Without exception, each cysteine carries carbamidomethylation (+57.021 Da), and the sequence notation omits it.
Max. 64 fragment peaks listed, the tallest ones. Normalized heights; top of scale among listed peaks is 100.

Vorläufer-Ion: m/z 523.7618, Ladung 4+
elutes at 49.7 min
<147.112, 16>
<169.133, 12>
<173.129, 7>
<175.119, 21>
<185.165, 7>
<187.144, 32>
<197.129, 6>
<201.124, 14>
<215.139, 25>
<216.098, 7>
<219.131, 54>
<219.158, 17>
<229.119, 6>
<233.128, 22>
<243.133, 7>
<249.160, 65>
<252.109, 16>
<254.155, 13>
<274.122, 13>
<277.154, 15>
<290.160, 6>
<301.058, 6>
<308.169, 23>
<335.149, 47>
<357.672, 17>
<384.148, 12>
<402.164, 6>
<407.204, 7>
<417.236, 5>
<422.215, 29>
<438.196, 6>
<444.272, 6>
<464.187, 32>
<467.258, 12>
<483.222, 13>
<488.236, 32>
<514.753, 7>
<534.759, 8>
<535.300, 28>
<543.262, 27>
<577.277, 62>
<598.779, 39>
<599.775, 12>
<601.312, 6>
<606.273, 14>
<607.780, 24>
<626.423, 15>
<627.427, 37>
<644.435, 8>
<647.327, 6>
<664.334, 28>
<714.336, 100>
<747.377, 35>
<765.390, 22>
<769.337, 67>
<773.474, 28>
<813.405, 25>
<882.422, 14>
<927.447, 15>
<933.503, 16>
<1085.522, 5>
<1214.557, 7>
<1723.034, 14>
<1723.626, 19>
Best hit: GLHNIETIEGTNVHLECR
Estimated confidence: 0.99
Modified residues: only the fixed ones; Monoisotopic mass: 2091.0167 Da; Mass error: +0.6 ppm; Source protein: Titin (sls, Q9I7U4); Position in protein: 1296-1313; Taxon: Drosophila melanogaster
Peak annotations:
| m/z | ion |
|---|---|
| 175.119 | y1 |
| 335.149 | y2 |
| 464.187 | y3 |
| 577.277 | y4 |
| 714.336 | y5 |
| 357.672 | y5²⁺ |
| 813.405 | y6 |
| 407.204 | y6²⁺ |
| 927.447 | y7 |
| 514.753 | y8²⁺ |
| 1085.522 | y9 |
| 543.262 | y9²⁺ |
| 1214.557 | y10 |
| 607.780 | y10²⁺ |
| 308.169 | b3 |
| 422.215 | b4 |
| 535.300 | b5 |
| 664.334 | b6 |
| 765.390 | b7 |
| 598.779 | y10-H2O²⁺ |
| 290.160 | b3-H2O |
| 747.377 | b7-H2O |
| 187.144 | int(TI-CO) |
| 197.129 | int(TI-H2O) |
| 215.139 | int(TI) |
| 216.098 | int(TN) |
| 243.133 | int(IE) |
| 252.109 | int(HN) |
| 402.164 | int(EGTN) |

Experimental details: Sample organism: Drosophila melanogaster. Peptides were generated by digestion with trypsin. Instrument used: Q Exactive HF. Fragmentation used: HCD.